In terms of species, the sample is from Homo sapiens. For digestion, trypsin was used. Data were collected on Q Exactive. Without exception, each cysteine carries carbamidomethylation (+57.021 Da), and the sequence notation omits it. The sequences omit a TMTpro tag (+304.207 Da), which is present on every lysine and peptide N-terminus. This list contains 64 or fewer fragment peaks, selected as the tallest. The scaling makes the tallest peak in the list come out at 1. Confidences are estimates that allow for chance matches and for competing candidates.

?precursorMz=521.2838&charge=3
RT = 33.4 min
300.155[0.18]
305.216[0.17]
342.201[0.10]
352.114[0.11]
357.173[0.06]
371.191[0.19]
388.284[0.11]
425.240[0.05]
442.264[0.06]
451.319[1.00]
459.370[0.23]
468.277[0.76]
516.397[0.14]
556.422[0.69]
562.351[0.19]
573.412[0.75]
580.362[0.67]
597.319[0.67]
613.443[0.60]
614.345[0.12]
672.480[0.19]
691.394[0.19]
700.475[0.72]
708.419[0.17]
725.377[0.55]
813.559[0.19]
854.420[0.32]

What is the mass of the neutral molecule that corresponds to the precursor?
1560.830 Da, i.e. (m/z − 1.00728) × 3.

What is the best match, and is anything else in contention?
#1 YEQEQEK	confident, 99%

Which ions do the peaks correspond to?
ion	m/z
cleaved tag	305.22
y1	451.32
b1	468.28
y2-H2O	562.35
y2	580.36
b2	597.32
y3-NH3	691.39
y3	708.42
b3	725.38
b4	854.42

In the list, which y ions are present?
y1, y2 and y3.

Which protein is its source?
Translation initiation factor IF-2, mitochondrial (MTIF2, P46199), residues 449 to 455.

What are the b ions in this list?
b1, b2, b3 and b4.